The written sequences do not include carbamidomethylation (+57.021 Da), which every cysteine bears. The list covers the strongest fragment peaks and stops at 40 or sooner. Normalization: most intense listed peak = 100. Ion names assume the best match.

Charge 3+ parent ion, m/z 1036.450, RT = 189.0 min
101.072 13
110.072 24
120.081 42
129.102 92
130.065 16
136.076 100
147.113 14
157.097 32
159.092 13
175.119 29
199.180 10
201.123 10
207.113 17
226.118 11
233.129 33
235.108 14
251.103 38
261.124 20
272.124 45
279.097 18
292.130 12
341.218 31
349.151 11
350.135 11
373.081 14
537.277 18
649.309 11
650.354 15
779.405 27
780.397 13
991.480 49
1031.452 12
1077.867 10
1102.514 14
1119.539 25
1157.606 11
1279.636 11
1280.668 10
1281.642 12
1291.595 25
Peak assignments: 175.119 -> y1+, 537.277 -> y4+, 650.354 -> y5+, 779.405 -> y6+, 991.480 -> y8+, 1119.539 -> y9+, 1291.595 -> y11+, 157.097 -> b2+, 272.124 -> b3+, 1102.514 -> y9-NH3+, 129.102 -> a2+, 201.123 -> int(LS), 207.113 -> int(YA-CO), 226.118 -> int(QP), 235.108 -> int(YA), 251.103 -> int(SY), 279.097 -> int(DY), 292.130 -> int(YQ), 349.151 -> int(YQG), 350.135 -> int(DYA), 101.072 -> Imm-Q, 110.072 -> Imm-H, 120.081 -> Imm-F, 136.076 -> Imm-Y, 159.092 -> Imm-W
Suggested sequence: GVDYASYYQGLWDCHGDQPDELSFQR at M+1, probability 0.90
Modified residues: only the fixed ones
Calculated monoisotopic mass: 3105.3199 Da
Bonds covered: 9 of 25
From protein: Src kinase-associated phosphoprotein 1 (SKAP1, Q86WV1)
Residues: 292-317
Species: Homo sapiens
Stretches of unproven order: G1-V2, Y4-H15, G16-D17, P19-D20, S23-Q25

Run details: Species of origin: Homo sapiens. The sample: material: peripheral blood mononuclear cells; treatment: inflammatory stimulation plus dexamethasone; extract: nuclear proteins; method: Q Exactive LC-MS/MS. The peptides come from proteins digested with trypsin. Fragmented using HCD.